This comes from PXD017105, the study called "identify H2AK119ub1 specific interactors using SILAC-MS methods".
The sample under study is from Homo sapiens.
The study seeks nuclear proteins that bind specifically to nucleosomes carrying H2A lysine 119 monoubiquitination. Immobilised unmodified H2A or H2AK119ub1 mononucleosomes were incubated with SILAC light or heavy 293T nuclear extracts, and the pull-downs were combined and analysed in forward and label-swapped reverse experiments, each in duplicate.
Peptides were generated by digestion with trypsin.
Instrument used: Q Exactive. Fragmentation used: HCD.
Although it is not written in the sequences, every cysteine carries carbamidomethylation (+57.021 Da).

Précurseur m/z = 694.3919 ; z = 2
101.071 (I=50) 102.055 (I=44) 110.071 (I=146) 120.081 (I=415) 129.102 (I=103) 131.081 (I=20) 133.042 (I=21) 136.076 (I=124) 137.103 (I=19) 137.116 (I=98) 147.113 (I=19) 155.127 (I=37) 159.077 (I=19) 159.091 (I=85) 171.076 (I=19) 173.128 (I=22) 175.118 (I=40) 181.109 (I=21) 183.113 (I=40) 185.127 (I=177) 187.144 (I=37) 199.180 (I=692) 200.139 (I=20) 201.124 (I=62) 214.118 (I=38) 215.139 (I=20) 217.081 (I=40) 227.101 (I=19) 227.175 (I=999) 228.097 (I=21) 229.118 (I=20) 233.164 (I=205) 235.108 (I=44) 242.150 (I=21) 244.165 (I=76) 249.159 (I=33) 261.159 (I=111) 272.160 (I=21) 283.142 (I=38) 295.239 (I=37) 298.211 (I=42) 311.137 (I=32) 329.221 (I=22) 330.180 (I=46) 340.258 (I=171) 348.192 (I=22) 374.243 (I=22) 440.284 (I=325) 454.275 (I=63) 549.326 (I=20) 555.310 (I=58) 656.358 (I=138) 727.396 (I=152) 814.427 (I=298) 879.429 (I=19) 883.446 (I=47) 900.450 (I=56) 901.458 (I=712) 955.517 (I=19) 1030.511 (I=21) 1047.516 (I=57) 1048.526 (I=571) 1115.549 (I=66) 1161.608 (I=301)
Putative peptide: LLLFSSATDAAIR(+10) (secure)
Modified residues: a heavy SILAC label on R13; Formula: C56[13C]6H104N12[15N]4O19; Error: -3.9 ppm; Matched intensity: 77%; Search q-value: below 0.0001; Source protein: Transducin beta-like protein 3 (TBL3, Q12788); Species: Homo sapiens; Order taken from the database: none
Peaks accounted for:
imm. F 120.081
int SA-CO 131.081
int SA 159.077
y1 185.127
a2 199.180
int TD 217.081
b2 227.175
int LF-CO 233.164
int FS 235.108
int LF 261.159
y2 298.211
int LFS-H2O 330.180
b3 340.258
int LFS 348.192
int LLF 374.243
y4 440.284
y5 555.310
y6 656.358
y7 727.396
y8 814.427
y9-H2O 883.446
y9 901.458
y10-H2O 1030.511
y10 1048.526
y11 1161.608